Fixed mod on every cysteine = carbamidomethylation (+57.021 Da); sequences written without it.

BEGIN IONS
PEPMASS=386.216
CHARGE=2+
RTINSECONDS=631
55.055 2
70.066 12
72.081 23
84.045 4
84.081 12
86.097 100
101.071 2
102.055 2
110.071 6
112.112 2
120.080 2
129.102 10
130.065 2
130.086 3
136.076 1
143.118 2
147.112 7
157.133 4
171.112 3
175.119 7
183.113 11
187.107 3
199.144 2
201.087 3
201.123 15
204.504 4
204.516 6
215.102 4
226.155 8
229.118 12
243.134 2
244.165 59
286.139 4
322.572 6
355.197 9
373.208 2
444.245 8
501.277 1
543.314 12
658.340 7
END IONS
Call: LDVAEPK (very strong)
Modified residues: none
Calculated mass: 770.4174 Da
Intensity explained: 84%
Peak identities:
immonium L/I: 86.097
y2: 244.165
immonium V: 72.081
a2: 201.123
immonium K-NH3: 84.081
b2: 229.118
immonium P: 70.066
y5: 543.314
y1-H2O: 129.102
y3-H2O: 355.197
y4: 444.245
y2-H2O: 226.155
y1: 147.112
y6: 658.340
immonium E-H2O: 84.045
int(DVA): 286.139
int(DV): 215.102
y1-NH3: 130.086
int(AE): 201.087
int(DV-CO): 187.107
int(VA): 171.112
y3: 373.208
int(VA-CO): 143.118
immonium E: 102.055

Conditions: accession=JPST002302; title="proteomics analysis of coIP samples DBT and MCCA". Sample: Mus musculus. Sample conditions: genotype: wild type; treatment: IgG control pull-down. The digest was prepared with trypsin. Fragmentation by HCD; spectra measured on Q Exactive.